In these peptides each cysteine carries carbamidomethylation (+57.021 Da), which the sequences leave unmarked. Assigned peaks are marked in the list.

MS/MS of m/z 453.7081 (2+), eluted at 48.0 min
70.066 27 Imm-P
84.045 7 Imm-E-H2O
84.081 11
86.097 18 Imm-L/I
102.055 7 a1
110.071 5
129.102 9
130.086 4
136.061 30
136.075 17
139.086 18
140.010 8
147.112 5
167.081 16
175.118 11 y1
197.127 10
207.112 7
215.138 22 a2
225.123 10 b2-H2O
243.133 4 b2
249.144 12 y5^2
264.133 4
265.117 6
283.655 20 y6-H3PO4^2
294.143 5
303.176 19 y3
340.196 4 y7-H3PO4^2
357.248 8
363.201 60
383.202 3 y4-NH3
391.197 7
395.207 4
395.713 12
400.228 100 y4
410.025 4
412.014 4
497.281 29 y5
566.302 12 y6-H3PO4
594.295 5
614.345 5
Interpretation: ELS[Phospho]PPGAR (prob. 99%)
Elemental formula: C35H60N11O15P
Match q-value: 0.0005
Precursor neutral mass: 905.402 Da

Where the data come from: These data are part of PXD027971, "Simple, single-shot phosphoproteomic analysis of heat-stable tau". The study covers Macaca mulatta and Rattus norvegicus. Enzymatic digestion was performed using trypsin. Acquisition was done on Q Exactive.